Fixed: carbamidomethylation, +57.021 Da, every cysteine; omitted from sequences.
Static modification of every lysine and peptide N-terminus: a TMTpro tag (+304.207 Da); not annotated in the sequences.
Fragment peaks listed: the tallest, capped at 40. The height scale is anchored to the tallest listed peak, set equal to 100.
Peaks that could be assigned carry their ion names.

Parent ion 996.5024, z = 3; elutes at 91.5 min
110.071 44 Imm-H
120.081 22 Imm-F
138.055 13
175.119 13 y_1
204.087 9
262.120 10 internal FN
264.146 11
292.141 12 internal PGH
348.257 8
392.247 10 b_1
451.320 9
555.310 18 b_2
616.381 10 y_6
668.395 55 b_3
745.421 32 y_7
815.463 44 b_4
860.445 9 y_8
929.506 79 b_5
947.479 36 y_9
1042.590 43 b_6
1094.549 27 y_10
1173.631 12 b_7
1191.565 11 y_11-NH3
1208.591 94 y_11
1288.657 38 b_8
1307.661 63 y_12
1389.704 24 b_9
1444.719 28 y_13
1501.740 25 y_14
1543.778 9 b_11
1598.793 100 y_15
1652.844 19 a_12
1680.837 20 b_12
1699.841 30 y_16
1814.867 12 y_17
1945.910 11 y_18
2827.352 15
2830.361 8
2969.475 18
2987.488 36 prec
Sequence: SYLFNIMDTPGHVNFSDEVTAGLR
Estimated confidence: 0.99
Formula: C127[13C]7H204N32[15N]2O41S | Calculated monoisotopic mass: 2986.4819 Da | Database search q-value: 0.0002 | Protein: 116 kDa U5 small nuclear ribonucleoprotein component (Eftud2, F1LM66) | Location: 194-217

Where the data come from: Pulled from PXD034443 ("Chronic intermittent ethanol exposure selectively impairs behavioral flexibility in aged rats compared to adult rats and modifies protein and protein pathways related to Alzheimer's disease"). The specimen is from Rattus norvegicus. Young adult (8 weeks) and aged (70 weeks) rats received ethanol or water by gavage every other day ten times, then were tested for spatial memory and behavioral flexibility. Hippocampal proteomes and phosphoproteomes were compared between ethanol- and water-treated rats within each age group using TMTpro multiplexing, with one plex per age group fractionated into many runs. Proteins were digested with trypsin. For these measurements the instrument was Q Exactive HF.